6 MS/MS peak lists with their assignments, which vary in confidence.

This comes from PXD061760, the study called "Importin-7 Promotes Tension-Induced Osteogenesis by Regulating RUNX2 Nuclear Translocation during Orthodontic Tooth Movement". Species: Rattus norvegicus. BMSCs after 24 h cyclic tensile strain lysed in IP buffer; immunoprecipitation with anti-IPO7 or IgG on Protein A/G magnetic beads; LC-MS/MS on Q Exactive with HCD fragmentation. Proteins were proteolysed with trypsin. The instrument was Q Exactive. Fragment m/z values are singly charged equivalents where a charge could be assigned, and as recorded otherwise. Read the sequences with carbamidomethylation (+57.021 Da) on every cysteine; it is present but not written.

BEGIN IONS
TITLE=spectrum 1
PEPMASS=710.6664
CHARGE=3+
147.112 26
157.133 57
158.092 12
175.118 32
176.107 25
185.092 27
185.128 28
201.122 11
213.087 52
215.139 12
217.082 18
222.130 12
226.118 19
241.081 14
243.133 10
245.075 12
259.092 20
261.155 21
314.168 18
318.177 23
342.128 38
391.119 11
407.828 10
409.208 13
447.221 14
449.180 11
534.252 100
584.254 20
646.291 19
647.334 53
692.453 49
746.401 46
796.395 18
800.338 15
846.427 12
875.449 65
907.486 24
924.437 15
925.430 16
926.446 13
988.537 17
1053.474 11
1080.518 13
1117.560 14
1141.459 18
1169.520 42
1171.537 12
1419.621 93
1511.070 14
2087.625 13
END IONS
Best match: AIEEEGGNPDEIEVISEGNK selected as M+1
Probability correct: 99%
Peak identities: 147.11 = y(1) | 157.13 = a(2) | 185.09 = int PD-CO | 185.13 = b(2) | 201.12 = int IS | 213.09 = int PD | 215.14 = int IE-CO | 217.08 = int SE | 241.08 = int EE-H2O | 243.13 = int IE | 245.08 = int DE | 259.09 = int EE | 261.16 = y(2) | 314.17 = b(3) | 318.18 = y(3) | 342.13 = int PDE | 447.22 = y(4) | 534.25 = y(5) | 584.25 = int PDEIE | 647.33 = y(6) | 746.40 = y(7) | 800.34 = b(8) | 875.45 = y(8) | 988.54 = y(9) | 1117.56 = y(10) | 1141.46 = b(11)

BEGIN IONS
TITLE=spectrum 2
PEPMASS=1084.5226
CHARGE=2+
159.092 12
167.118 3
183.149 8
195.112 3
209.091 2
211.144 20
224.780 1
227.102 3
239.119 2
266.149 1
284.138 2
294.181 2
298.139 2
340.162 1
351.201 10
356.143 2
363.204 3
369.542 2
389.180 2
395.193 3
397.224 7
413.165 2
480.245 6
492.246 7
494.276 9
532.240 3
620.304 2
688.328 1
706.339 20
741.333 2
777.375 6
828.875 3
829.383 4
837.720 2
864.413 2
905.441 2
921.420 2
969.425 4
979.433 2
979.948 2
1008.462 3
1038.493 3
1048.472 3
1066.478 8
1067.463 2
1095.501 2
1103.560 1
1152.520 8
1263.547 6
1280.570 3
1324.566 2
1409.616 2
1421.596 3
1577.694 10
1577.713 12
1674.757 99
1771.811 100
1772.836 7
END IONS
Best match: (+26)-IAWPPPAEQGSSGSAPEEGFK
Probability correct: 85%
Peak identities: 159.09 = immonium W | 167.12 = int PP-CO | 183.15 = a(2) | 195.11 = int PP | 209.09 = int PE-H2O | 211.14 = b(2) | 227.10 = int PE | 266.15 = int PPA | 284.14 = int WP | 294.18 = y(2) | 298.14 = int PAE | 351.20 = y(3) | 356.14 = int PEE | 363.20 = int PPPA | 395.19 = int PPAE | 397.22 = b(3) | 413.17 = int PEEG | 480.25 = y(4) | 492.25 = int PPPAE | 494.28 = b(4) | 620.30 = int PPPAEQ | 688.33 = y(6)-H2O | 706.34 = y(6) | 777.38 = y(7) | 828.88 = y(17)-H2O 2+ | 829.38 = y(17)-H2O 2+ isotope | 864.41 = y(8) | 921.42 = y(9) | 1008.46 = y(10) | 1095.50 = y(11) | 1152.52 = y(12) | 1263.55 = y(13)-NH3 | 1280.57 = y(13) | 1409.62 = y(14) | 1577.71 = y(16) | 1674.76 = y(17) | 1771.81 = y(18)

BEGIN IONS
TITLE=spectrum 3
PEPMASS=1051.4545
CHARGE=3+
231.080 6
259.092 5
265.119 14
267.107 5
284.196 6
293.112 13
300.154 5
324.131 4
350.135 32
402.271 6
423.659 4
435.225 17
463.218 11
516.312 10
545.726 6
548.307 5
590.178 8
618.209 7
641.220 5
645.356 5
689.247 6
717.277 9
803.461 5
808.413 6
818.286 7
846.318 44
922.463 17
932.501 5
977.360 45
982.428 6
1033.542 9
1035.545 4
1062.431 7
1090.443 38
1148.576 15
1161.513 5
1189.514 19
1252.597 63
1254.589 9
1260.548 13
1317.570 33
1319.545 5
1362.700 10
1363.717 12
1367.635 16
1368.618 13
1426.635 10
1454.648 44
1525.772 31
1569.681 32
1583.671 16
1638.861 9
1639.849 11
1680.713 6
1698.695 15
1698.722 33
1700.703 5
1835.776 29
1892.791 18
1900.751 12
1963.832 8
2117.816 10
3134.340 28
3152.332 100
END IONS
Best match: M(ox)TEEEVEMLVAGHEDSN(-nh3)GCINYEELVR
Probability correct: 35%
Peak identities: 231.08 = b(2)-H2O | 259.09 = int EE | 265.12 = int YE-CO | 267.11 = int HE | 284.20 = int LVA | 293.11 = int YE | 324.13 = int GHE | 350.14 = a(3) | 516.31 = y(4) | 618.21 = b(5)-H2O | 645.36 = y(5) | 717.28 = b(6)-H2O | 808.41 = y(6) | 846.32 = b(7)-H2O | 922.46 = y(7) | 977.36 = b(8)-H2O | 1035.55 = y(8) | 1090.44 = b(9)-H2O | 1189.51 = b(10)-H2O | 1252.60 = y(10) | 1260.55 = b(11)-H2O | 1317.57 = b(12)-H2O | 1583.67 = b(14)-H2O | 1680.71 = y(14) | 1698.70 = b(15)-H2O | 1900.75 = b(17) | 2117.82 = b(19) | 3152.33 = precursor

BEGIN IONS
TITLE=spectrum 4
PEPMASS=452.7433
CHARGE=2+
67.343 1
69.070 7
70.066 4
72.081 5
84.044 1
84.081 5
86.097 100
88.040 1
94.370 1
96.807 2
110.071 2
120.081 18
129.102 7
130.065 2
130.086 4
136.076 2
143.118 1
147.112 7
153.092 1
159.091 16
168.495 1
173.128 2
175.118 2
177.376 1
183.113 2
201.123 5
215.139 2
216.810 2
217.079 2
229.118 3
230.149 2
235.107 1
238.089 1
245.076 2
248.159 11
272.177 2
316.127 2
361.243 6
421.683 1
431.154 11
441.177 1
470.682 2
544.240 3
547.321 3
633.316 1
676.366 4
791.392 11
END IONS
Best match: IN(deam)EWLTK
Probability correct: 99%
Peak identities: 84.04 = immonium E-H2O | 84.08 = immonium K-NH3 | 86.10 = immonium L/I | 129.10 = y(1)-H2O | 130.09 = y(1)-NH3 | 147.11 = y(1) | 159.09 = immonium W | 201.12 = a(2) | 215.14 = int LT | 217.08 = int N(deam)E-CO | 229.12 = b(2) | 230.15 = y(2)-H2O | 245.08 = int N(deam)E | 248.16 = y(2) | 316.13 = int EW | 361.24 = y(3) | 431.15 = int N(deam)EW | 544.24 = b(4) | 547.32 = y(4) | 676.37 = y(5) | 791.39 = y(6)

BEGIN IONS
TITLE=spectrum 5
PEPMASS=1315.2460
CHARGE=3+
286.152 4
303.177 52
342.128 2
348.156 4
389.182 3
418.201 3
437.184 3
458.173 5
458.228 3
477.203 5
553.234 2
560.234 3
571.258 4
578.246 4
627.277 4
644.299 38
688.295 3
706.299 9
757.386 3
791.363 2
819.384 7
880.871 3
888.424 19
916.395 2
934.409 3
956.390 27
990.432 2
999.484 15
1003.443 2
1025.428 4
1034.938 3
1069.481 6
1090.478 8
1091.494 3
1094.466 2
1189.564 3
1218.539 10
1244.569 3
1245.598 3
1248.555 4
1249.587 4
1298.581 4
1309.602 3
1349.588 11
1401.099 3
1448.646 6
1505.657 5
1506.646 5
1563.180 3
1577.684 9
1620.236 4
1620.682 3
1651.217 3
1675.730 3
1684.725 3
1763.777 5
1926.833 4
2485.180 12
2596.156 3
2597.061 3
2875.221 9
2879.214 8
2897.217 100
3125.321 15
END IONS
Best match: AFEETQIDIPGGGSHGGSSMSLWEVMQSDMIPEDQR with a sodium ion in place of a proton (+21.982 Da); the site is not settled
Probability correct: 90%
Peak identities: 286.15 = y(2)-NH3 | 303.18 = y(2) | 342.13 = int PED | 348.16 = b(3) | 418.20 = y(3) | 477.20 = b(4) | 560.23 = b(5)-H2O | 578.25 = b(5) | 627.28 = y(5)-NH3 | 644.30 = y(5) | 688.30 = b(6)-H2O | 706.30 = b(6) | 757.39 = y(6) | 819.38 = b(7) | 888.42 = y(7) | 916.40 = b(19)-H2O 2+ | 956.39 = b(8) | 1003.44 = y(8) | 1025.43 = b(21)-H2O 2+ | 1069.48 = b(9) | 1090.48 = y(9) | 1091.49 = y(18) 2+ | 1218.54 = y(10) | 1248.56 = b(24) 2+ | 1349.59 = y(11) | 1448.65 = y(12) | 1563.18 = y(29) 2+ | 1577.68 = y(13) | 1675.73 = b(17) | 1763.78 = y(14) | 2875.22 = y(27) | 3125.32 = y(29)

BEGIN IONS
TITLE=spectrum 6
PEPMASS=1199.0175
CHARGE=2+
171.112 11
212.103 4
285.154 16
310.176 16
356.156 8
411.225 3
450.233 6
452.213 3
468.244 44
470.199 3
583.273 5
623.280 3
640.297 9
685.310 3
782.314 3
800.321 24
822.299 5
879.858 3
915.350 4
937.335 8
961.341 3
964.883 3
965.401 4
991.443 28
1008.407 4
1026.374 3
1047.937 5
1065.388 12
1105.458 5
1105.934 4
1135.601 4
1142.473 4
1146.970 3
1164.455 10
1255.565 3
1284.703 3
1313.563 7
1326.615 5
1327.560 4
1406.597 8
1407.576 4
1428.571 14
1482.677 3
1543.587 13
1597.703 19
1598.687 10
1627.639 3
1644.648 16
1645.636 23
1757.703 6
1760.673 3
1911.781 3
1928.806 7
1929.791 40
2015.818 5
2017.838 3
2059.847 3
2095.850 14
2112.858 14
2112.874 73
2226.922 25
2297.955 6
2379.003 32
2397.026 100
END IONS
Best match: VANPSGNLTDTYVQDCGDGTYK with a sodium ion in place of a proton (+21.982 Da); the site is not settled
Probability correct: 90%
Peak identities: 171.11 = b(2) | 212.10 = int NP | 285.15 = b(3) | 310.18 = y(2) | 356.16 = int NPSG | 411.23 = y(3) | 450.23 = y(4)-H2O | 452.21 = b(5)-NH3 | 468.24 = y(4) | 583.27 = y(5) | 623.28 = b(7)-NH3 | 640.30 = b(7) | 782.31 = y(7)-H2O | 800.32 = y(7) | 915.35 = y(8) | 964.88 = y(17) 2+ | 991.44 = b(10) | 1008.41 = y(18) 2+ | 1026.37 = y(9)-NH3 | 1047.94 = y(19)-H2O 2+ | 1105.46 = y(20)-NH3 2+ | 1142.47 = y(10) | 1255.57 = b(12) | 1406.60 = y(12) | 1482.68 = b(14) | 1543.59 = y(13) | 1597.70 = b(15) | 1627.64 = y(14)-NH3 | 1644.65 = y(14) | 1757.70 = y(15) | 1911.78 = b(18)-H2O | 1928.81 = y(17) | 1929.79 = b(18) | 2015.82 = y(18) | 2095.85 = y(19)-NH3 | 2112.87 = y(19) | 2226.92 = y(20) | 2297.96 = y(21) | 2397.03 = precursor